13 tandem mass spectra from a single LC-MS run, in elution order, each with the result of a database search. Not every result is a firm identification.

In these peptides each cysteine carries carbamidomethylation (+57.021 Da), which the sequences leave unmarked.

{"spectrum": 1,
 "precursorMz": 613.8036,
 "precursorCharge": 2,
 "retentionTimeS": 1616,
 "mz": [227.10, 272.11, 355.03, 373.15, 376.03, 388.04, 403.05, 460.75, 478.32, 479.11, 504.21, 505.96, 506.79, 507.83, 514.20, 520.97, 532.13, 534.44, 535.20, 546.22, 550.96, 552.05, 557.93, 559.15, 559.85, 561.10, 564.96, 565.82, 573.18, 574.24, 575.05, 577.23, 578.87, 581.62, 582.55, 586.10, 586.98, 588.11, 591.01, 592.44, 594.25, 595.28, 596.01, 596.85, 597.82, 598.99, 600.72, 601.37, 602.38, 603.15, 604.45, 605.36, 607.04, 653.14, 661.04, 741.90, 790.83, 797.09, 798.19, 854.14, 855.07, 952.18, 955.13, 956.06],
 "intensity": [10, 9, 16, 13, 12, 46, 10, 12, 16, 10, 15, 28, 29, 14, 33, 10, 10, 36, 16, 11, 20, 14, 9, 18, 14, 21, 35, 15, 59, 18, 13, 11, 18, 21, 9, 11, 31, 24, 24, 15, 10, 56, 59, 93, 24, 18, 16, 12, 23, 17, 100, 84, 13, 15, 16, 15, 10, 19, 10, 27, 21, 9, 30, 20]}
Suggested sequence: SAITGGSSSGFGAK
Estimated probability: 0.99
Modified residues: none; Order not shown by the fragments: S1-A2, G6-S7, S9-F11, G12-K14
Assignments:
653.14	y7
797.09	y9
854.14	y10
955.13	y11
534.44	y12 2+
272.11	b3
373.15	b4
661.04	b8
952.18	b11
355.03	b4-H2O
604.45	precursor-H2O 2+
798.19	y9 13C
956.06	y11 13C

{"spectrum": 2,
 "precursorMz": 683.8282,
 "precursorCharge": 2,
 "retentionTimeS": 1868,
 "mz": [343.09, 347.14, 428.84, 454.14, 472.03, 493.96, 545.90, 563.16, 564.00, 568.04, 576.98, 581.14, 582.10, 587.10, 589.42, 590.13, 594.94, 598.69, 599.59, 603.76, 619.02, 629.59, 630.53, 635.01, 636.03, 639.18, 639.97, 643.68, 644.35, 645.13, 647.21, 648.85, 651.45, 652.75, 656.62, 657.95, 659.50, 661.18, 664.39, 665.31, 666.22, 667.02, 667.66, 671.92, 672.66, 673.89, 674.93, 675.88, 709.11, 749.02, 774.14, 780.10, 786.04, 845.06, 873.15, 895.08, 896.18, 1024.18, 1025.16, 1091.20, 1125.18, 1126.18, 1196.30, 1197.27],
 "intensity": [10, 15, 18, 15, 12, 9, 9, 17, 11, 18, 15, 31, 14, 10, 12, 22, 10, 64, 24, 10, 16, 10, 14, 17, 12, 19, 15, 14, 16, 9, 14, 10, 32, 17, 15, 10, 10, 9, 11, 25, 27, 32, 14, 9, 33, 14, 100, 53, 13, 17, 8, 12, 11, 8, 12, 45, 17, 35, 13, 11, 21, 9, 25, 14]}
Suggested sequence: AVATEDAQSFAEK
Estimated probability: 0.99
Modified residues: none; Order not shown by the fragments: A1-V2, E12-K13
Assignments:
347.14	y3
493.96	y4
581.14	y5
709.11	y6
780.10	y7
895.08	y8
1024.18	y9
1125.18	y10
1196.30	y11
598.69	y11 2+
343.09	b4
472.03	b5
587.10	b6
657.95	b7
786.04	b8
873.15	b9
1091.20	b11
454.14	b5-H2O
563.16	y10 2+ or y5-H2O
674.93	precursor-H2O 2+
582.10	y5 13C
896.18	y8 13C
1025.16	y9 13C
1126.18	y10 13C
1197.27	y11 13C

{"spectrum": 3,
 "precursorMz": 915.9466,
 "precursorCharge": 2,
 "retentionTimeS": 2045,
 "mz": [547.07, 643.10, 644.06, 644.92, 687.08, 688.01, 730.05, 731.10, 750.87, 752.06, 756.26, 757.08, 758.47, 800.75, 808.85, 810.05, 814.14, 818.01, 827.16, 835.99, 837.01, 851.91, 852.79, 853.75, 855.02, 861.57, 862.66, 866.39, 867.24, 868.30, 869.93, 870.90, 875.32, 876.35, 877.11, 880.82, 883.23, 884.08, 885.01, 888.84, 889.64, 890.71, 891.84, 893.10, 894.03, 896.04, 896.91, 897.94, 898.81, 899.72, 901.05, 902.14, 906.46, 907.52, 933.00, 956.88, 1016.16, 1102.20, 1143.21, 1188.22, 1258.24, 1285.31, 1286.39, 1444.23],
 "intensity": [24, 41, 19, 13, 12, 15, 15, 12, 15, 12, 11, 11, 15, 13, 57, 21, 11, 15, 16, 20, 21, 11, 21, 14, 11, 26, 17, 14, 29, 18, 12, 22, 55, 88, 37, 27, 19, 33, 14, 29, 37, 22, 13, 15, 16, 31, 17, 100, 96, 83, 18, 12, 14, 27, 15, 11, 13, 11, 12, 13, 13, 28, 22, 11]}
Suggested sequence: TLTAGEDQSNGNPASLAGK
Estimated probability: 0.90
Modified residues: none; Order not shown by the fragments: T1-L2, A4-N12, P13-K19
Assignments:
643.10	y7
758.47	y16 2+
808.85	y17 2+
644.06	y7 13C

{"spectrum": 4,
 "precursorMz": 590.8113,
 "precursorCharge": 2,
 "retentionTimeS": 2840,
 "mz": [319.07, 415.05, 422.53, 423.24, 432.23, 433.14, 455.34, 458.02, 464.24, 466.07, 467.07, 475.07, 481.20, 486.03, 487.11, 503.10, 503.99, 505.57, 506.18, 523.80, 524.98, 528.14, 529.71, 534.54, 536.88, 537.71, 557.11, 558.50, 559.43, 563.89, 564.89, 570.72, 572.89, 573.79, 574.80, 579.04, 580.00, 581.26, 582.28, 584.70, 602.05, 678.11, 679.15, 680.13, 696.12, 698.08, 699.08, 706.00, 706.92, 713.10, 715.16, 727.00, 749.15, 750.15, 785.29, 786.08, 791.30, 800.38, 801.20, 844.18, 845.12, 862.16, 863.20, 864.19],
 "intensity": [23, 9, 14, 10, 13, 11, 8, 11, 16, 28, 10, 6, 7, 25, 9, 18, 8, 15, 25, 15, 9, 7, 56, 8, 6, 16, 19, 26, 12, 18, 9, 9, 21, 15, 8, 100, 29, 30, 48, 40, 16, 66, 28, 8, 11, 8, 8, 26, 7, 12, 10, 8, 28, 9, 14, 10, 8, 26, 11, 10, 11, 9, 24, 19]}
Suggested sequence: LGFNAVIM[Oxidation]GSR
Estimated probability: 0.99
Modified residues: oxidation on M8; Order not shown by the fragments: L1-G2, G9-R11
Assignments:
319.07	y3
466.07	y4
579.04	y5
678.11	y6
749.15	y7
863.20	y8
505.57	y9 2+
503.10	b5
602.05	b6
715.16	b7
862.16	b8
415.05	b4-NH3
486.03	b5-NH3
844.18	b8-H2O
475.07	a5
467.07	y4 13C
487.11	b5-NH3 13C
580.00	y5 13C
679.15	y6 13C
750.15	y7 13C

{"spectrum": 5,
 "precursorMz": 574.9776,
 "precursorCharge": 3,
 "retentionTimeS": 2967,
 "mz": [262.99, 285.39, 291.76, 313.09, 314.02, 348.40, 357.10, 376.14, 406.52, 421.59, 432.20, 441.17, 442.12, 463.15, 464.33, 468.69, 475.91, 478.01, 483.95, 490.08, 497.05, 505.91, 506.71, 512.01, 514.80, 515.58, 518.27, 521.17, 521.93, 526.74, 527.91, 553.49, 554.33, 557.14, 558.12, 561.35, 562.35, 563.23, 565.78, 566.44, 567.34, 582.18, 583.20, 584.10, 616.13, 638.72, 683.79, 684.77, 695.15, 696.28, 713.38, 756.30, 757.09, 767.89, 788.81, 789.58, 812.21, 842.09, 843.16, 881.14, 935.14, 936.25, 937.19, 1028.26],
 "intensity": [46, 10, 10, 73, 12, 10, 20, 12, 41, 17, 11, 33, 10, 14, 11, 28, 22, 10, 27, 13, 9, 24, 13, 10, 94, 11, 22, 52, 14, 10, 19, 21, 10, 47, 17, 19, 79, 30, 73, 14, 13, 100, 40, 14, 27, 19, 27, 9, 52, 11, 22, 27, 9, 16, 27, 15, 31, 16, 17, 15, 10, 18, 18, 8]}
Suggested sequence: LGHGNSSDLFIPQPIK
Estimated probability: 0.90
Modified residues: none; Order not shown by the fragments: L1-D8, P12-Q13, P14-I15
Assignments:
357.10	y3
582.18	y5
695.15	y6
478.01	y8 2+
881.14	b9
441.17	b9 2+
1028.26	b10
514.80	b10 2+
683.79	b13 2+
788.81	b15 2+
583.20	y5 13C
696.28	y6 13C

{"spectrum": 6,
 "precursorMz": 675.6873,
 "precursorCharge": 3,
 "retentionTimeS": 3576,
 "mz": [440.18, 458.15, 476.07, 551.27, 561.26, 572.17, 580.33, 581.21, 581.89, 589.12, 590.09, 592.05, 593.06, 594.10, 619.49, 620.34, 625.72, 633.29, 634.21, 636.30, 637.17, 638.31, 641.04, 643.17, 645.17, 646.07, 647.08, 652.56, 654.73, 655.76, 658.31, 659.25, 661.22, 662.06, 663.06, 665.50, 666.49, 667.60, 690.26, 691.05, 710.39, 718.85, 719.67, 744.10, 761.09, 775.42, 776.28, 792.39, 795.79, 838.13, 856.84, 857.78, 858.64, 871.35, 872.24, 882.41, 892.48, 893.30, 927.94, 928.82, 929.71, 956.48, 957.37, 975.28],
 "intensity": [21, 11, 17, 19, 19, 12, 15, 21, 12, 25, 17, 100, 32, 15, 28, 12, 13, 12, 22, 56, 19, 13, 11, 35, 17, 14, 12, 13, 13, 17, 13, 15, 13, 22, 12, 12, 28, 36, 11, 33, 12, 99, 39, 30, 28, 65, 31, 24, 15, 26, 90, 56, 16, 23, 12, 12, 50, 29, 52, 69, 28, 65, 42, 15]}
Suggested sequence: LGAAYLGLHQYSDAIAAYK
Estimated probability: 0.99
Modified residues: none; Order not shown by the fragments: L8-Y11, S12-D13, A14-K19
Assignments:
636.30	y6
838.13	y8
690.26	y12 2+
718.85	y13 2+
775.42	y14 2+
856.84	y15 2+
892.48	y16 2+
927.94	y17 2+
956.48	y18 2+
476.07	b5
589.12	b6
637.17	y6 13C

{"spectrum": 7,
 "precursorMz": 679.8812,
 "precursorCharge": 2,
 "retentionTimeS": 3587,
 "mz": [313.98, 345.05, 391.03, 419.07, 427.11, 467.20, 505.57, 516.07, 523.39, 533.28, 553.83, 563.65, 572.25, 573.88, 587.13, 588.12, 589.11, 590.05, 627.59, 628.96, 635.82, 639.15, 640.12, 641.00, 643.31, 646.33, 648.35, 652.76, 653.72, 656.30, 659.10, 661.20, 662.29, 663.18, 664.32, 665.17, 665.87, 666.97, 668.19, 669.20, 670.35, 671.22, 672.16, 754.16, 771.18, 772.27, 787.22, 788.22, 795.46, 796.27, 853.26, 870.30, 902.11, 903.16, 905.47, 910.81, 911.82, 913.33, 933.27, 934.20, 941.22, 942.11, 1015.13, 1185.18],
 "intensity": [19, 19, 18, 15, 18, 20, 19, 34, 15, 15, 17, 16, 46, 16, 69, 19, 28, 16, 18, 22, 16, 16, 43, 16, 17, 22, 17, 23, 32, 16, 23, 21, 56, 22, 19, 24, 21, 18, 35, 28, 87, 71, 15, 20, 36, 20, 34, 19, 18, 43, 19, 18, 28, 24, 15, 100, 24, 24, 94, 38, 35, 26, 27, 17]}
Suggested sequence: LTELDSIAQQIK
Estimated probability: 0.50
Also possible: LTELDSIAQQLK - 0.50
Assignments under the best match:
516.07	y4
587.13	y5
787.22	y7
902.11	y8
572.25	b5
659.10	b6
754.16	b7-H2O
588.12	y5 13C
788.22	y7 13C

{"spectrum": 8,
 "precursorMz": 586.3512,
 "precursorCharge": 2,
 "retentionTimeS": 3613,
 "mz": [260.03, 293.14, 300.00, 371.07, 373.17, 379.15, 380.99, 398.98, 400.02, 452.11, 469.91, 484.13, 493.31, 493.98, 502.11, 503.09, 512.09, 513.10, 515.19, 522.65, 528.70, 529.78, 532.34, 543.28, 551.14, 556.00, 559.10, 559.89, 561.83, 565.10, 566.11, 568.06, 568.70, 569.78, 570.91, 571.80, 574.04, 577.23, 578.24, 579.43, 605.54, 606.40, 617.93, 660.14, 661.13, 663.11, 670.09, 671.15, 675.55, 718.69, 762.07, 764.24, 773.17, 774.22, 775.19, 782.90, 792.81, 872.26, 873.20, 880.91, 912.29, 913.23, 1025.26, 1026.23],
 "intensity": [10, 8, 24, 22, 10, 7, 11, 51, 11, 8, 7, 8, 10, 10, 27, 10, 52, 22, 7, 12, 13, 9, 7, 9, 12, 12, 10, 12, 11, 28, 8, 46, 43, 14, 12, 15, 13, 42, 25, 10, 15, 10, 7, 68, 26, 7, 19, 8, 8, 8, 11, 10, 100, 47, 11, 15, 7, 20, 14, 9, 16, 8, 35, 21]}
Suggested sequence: ADLVLASEIIK
Estimated probability: 0.99
Modified residues: none; Order not shown by the fragments: A1-D2, A6-S7
Assignments:
260.03	y2
373.17	y3
502.11	y4
660.14	y6
773.17	y7
872.26	y8
493.31	y9 2+
300.00	b3
398.98	b4
512.09	b5
670.09	b7
912.29	b9
1025.26	b10
380.99	b4-H2O
493.98	b5-H2O
565.10	b6-H2O
371.07	a4
577.23	precursor-H2O 2+
400.02	b4 13C
503.09	y4 13C
513.10	b5 13C
566.11	b6-H2O 13C
661.13	y6 13C
671.15	b7 13C
774.22	y7 13C
873.20	y8 13C
913.23	b9 13C
1026.23	b10 13C

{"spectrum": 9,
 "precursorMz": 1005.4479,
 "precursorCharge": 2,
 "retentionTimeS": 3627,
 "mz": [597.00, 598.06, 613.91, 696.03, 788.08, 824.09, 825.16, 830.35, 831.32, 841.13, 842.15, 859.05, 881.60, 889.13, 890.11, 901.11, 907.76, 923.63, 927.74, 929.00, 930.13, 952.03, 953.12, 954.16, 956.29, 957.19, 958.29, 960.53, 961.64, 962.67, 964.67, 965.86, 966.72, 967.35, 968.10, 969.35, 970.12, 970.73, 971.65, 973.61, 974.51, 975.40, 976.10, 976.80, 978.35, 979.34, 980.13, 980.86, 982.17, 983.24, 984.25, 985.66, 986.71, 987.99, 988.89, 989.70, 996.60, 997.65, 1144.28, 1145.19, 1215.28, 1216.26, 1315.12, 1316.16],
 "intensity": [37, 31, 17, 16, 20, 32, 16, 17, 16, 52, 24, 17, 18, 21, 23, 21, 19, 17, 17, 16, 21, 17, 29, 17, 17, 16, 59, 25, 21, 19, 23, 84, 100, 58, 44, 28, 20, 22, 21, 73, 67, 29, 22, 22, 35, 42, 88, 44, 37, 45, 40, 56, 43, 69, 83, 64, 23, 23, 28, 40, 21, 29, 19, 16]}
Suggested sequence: M[Oxidation]EDSGCVAGDYLVYVSTK
Estimated probability: 0.90
Modified residues: oxidation on M1; Order not shown by the fragments: M1-C6, V7-K18
Assignments:
696.03	b6
996.60	precursor-H2O 2+

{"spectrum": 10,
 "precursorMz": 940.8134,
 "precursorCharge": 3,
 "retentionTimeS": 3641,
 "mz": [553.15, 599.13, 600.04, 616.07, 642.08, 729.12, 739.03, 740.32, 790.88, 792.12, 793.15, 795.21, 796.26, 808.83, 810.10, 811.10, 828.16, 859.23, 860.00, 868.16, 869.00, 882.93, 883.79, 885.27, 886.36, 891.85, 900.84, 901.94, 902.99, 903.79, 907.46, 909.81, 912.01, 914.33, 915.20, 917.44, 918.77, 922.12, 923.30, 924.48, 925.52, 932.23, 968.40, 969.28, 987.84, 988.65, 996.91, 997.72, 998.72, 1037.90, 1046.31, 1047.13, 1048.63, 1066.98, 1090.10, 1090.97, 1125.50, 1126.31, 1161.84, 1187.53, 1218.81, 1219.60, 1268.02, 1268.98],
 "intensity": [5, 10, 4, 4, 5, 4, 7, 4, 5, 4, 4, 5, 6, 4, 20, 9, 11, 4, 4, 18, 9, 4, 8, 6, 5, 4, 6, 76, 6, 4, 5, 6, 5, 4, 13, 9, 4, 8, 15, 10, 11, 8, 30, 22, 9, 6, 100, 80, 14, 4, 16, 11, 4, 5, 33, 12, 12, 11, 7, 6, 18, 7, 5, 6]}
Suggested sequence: TALVDAASVGSLM[Oxidation]TTTEAAVVEAPKDEK
Estimated probability: 0.90
Modified residues: oxidation on M13; Order not shown by the fragments: T1-A2, L3-V4, D5-A6, S8-V9, S11-K28
Assignments:
968.40	y18 2+
996.91	y19 2+
1090.10	y21 2+
1125.50	y22 2+
1218.81	y24 2+
883.79	y26 3+

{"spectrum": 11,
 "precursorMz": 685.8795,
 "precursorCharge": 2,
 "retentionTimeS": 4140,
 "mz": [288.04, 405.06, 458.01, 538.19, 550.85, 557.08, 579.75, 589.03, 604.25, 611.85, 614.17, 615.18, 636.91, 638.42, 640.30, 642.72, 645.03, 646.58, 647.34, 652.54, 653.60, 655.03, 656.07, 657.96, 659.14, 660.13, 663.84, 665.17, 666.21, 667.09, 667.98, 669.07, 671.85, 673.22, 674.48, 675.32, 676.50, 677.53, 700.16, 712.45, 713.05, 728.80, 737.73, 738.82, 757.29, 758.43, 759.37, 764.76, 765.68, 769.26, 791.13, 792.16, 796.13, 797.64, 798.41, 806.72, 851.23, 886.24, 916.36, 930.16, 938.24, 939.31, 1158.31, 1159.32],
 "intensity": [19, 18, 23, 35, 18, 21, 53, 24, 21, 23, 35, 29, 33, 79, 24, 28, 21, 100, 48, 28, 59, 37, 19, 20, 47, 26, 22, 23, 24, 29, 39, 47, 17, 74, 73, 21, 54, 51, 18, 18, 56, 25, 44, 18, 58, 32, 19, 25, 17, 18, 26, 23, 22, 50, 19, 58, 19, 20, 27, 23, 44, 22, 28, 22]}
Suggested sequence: VLGYFSM[Oxidation]VGLLR
Estimated probability: 0.90
Modified residues: oxidation on M7; Order not shown by the fragments: V1-L2, G3-Y4, F5-L10, L11-R12
Assignments:
288.04	y2
938.24	y8
579.75	y10 2+
939.31	y8 13C

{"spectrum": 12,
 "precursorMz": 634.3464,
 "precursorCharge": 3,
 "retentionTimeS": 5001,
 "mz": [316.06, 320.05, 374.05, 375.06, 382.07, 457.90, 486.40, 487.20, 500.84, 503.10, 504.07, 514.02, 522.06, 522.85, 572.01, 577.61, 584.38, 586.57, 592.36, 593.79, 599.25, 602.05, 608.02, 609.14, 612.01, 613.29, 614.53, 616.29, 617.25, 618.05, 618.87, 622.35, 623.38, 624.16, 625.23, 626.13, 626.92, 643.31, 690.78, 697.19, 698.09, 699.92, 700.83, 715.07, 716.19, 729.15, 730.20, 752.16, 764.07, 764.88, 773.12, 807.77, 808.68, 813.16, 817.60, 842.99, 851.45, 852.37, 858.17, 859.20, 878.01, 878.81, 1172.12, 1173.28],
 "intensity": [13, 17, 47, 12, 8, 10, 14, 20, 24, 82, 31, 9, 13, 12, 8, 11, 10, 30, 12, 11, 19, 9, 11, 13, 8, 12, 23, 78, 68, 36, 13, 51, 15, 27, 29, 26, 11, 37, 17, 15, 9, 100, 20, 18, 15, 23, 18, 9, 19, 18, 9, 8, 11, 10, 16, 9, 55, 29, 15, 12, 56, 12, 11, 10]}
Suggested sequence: AQSITTIGEAAELIENLK
Estimated probability: 0.99
Modified residues: none; Order not shown by the fragments: A1-Q2, I4-T6, G8-A11, N16-L17
Assignments:
374.05	y3
503.10	y4
616.29	y5
729.15	y6
858.17	y7
593.79	y11 2+
807.77	y15 2+
851.45	y16 2+
602.05	b6
715.07	b7
522.06	b11 2+
586.57	b12 2+
643.31	b13 2+
699.92	b14 2+
878.01	b17 2+
382.07	b4-H2O
697.19	b7-H2O
690.78	b14-H2O 2+
500.84	y9 2+ or b5
375.06	y3 13C
504.07	y4 13C
698.09	b7-H2O 13C

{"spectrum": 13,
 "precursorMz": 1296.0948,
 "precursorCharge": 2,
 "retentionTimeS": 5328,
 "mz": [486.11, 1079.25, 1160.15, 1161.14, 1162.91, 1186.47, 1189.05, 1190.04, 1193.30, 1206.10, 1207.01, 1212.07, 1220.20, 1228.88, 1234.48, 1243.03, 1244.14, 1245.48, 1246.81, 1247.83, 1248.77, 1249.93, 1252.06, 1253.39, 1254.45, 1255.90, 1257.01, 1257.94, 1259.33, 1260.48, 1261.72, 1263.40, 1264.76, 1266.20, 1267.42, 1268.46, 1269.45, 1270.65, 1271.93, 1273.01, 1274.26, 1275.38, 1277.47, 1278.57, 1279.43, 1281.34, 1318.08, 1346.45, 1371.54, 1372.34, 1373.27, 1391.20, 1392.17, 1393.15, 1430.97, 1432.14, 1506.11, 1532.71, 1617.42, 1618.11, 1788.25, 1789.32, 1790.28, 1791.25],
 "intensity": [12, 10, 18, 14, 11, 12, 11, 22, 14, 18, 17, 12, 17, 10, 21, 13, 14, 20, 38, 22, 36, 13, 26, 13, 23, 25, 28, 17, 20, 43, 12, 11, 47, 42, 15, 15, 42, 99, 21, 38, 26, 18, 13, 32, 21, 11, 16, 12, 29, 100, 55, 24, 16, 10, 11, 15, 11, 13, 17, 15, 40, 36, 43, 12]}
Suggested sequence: YYDTFLPFLLEACNDENPDVR
Estimated probability: 0.90
Modified residues: only the fixed ones; Order not shown by the fragments: Y1-N17, P18-R21
Assignments:
486.11	y4

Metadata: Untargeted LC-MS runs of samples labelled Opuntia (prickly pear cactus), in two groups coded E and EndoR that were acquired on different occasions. The digesting enzyme was trypsin. Peptide fragmentation: CID. MS2 resolution: low (0.5 m/z tolerance).